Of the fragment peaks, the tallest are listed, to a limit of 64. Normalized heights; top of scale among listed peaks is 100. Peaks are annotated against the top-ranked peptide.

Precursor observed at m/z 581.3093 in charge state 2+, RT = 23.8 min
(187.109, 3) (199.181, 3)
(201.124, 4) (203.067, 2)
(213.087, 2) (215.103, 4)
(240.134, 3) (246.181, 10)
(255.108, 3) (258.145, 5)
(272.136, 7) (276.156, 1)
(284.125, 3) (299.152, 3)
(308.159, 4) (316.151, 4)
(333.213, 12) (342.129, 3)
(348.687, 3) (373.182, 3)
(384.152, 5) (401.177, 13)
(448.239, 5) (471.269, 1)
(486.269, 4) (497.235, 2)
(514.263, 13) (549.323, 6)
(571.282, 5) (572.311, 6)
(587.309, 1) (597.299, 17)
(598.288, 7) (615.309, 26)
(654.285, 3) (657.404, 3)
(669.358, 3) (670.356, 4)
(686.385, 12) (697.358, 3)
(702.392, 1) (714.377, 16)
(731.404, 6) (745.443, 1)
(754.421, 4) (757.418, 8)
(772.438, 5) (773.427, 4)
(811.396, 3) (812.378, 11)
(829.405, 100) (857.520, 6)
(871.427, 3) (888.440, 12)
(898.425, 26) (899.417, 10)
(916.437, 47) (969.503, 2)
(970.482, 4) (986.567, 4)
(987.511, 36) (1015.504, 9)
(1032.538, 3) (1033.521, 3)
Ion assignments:
| m/z | ion |
|---|---|
| 246.181 | y2 +VK |
| 333.213 | y3 +S |
| 448.239 | y4 +D |
| 272.136 | b2 +RD |
| 401.177 | b3 +E |
| 514.263 | b4 +I |
| 615.309 | b5 +T |
| 308.159 | b5(2+) |
| 714.377 | b6 +V |
| 829.405 | b7 +D |
| 916.437 | b8 +S |
| 1015.504 | b9 +V |
| 255.108 | b2-NH3 |
| 384.152 | b3-NH3 |
| 497.235 | b4-NH3 |
| 597.299 | b5-H2O |
| 598.288 | b5-NH3 |
| 299.152 | b5-H2O(2+) |
| 697.358 | b6-NH3 |
| 348.687 | b6-H2O(2+) |
| 811.396 | b7-H2O |
| 812.378 | b7-NH3 |
| 898.425 | b8-H2O |
| 899.417 | b8-NH3 |
| 373.182 | a3 |
| 486.269 | a4 |
| 686.385 | a6 |
| 888.440 | a8 |
| 987.511 | a9 |
| 187.109 | int SV |
| 201.124 | int TV |
| 203.067 | int DS |
| 215.103 | int VD |
| 316.151 | int TVD |
Potential peptides:
1) RDEITVDSVK (high)
Modifications: none; Elemental formula: C48H84N14O19; Theoretical neutral mass: 1160.6037 Da; Precursor mass error: +0.3 ppm; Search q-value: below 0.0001; From protein: Probable eukaryotic initiation factor 4A (LMXM_28_1530, E9AZX3); Protein positions: 221-230; Protein's organism: Leishmania mexicana; Neutral mass: 1160.604 Da; Order taken from the database: R1-D2

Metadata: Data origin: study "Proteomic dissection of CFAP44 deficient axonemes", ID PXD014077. Sample organism: Leishmania mexicana MHOM/GT/2001/U1103. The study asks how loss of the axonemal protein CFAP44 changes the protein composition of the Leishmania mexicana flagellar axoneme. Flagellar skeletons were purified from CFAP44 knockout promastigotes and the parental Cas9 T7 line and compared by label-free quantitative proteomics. The digestion used trypsin. The mass spectrometer used was Q Exactive, with HCD as the fragmentation method.